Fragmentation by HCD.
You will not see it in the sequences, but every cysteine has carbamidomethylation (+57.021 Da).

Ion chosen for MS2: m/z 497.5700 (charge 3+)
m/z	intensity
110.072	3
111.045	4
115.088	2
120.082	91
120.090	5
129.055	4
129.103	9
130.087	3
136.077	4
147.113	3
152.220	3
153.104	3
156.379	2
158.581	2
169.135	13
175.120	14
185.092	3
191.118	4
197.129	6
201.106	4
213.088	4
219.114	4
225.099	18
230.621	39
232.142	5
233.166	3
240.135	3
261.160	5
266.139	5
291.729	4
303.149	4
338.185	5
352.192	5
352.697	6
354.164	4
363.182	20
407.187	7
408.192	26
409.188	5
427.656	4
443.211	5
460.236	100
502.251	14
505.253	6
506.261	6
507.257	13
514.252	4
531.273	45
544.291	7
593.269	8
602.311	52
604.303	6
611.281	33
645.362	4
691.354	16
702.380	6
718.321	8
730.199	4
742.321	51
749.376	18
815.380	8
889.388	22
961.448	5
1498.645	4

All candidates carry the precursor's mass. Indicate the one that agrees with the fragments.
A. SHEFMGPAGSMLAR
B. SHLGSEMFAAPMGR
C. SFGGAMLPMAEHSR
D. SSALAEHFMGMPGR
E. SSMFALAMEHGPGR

Selected: B, SHLGSEMFAAPMGR. Matches among the b and y ions: 2 for A, 14 for B, 1 for C, 4 for D and 2 for E.

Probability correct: 0.99
Annotation: 175.120 [y(1)+], 232.142 [y(2)+], 363.182 [y(3)+], 460.236 [y(4)+], 230.621 [y(4)++], 531.273 [y(5)+], 266.139 [y(5)++], 602.311 [y(6)+], 749.376 [y(7)+], 225.099 [b(2)+], 338.185 [b(3)+], 611.281 [b(6)+], 742.321 [b(7)+], 889.388 [b(8)+], 443.211 [y(4)-NH3+], 593.269 [b(6)-H2O+], 191.118 [int. FA-CO], 219.114 [int. FA], 240.135 [int. AAP], 110.072 [immonium H], 120.082 [immonium F]